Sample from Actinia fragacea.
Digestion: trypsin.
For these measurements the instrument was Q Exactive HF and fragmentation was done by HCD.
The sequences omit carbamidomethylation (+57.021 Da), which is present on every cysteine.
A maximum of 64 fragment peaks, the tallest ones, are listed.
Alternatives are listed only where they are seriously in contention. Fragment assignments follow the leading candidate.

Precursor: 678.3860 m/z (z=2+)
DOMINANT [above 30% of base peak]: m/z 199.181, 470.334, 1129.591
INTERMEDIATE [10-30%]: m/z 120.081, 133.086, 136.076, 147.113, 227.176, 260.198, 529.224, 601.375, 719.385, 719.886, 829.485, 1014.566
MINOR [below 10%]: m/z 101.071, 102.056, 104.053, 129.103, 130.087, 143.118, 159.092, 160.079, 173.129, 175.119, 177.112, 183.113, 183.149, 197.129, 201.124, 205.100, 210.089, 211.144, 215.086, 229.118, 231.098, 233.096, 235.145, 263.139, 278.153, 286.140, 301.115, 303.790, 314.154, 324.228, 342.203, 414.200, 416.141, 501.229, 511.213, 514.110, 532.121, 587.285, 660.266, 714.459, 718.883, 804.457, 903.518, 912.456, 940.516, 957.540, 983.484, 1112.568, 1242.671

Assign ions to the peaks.
147.113: y1 +K, 260.198: y2 +L, 470.334: y4 +PL, 601.375: y5 +M, 714.459: y6 +L, 829.485: y7 +D, 957.540: y8 +Q, 1014.566: y9 +G, 1129.591: y10 +D, 1242.671: y11 +I, 227.176: b2 +II, 342.203: b3 +D, 983.484: b9, 129.103: y1-H2O, 130.087: y1-NH3, 940.516: y8-NH3, 1112.568: y10-NH3, 199.181: a2, 183.149: int(PL-CO), 201.124: int(ID-CO), 211.144: int(PL), 229.118: int(ID), 286.140: int(IDG), 301.115: int(DGQ), 324.228: int(PLL), 414.200: int(IDGQ), 416.141: int(DGQD), 101.071: imm(Q), 104.053: imm(M)

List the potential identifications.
{"IIDGQDLMPLLK": "99%"}

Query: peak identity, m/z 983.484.
m/z 983.484: b9, the first 9 residues (IIDGQDLMP), charge 1+.

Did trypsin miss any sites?
No site was missed.

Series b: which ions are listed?
b2, b3 and b9.